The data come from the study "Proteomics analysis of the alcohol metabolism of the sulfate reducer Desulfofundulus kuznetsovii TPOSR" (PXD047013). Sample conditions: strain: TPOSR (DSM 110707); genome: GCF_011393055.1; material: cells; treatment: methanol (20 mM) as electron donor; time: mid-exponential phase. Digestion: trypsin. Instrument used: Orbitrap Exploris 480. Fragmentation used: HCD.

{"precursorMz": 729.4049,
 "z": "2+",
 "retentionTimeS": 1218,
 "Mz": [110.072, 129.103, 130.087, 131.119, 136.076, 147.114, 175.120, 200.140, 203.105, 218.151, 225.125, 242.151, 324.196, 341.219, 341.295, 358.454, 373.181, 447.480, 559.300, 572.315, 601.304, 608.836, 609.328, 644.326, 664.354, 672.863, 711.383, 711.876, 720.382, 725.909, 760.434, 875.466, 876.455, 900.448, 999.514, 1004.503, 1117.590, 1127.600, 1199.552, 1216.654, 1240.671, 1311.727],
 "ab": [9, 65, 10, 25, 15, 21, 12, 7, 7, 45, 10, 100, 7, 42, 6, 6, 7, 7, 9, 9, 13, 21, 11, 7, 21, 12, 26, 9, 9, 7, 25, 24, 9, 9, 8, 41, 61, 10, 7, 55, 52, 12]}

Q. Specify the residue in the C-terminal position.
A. Lysine [K].

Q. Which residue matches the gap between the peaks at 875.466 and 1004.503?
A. Observed 129.037, residue mass 129.043, matched to glutamate (E).

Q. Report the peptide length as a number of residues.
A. Length: 13 residues.

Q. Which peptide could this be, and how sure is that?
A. LQVLEDGRLTDAK (confidence 0.99)

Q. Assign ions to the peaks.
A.
129.10 y_1-H2O
130.09 y_1-NH3
147.11 y_1
200.14 y_2-H2O
218.15 y_2
225.13 b_2-NH3
242.15 b_2
324.20 b_3-NH3
341.22 b_3
559.30 y_10²⁺
608.84 y_11²⁺
664.35 y_12-NH3²⁺
672.86 y_12²⁺
760.43 y_7
875.47 y_8
1004.50 y_9
1117.59 y_10
1216.65 y_11
1240.67 b_11

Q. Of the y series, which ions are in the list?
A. y1, y2, y7, y8, y9, y10, y11 and y12.

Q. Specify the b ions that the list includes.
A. b2, b3 and b11.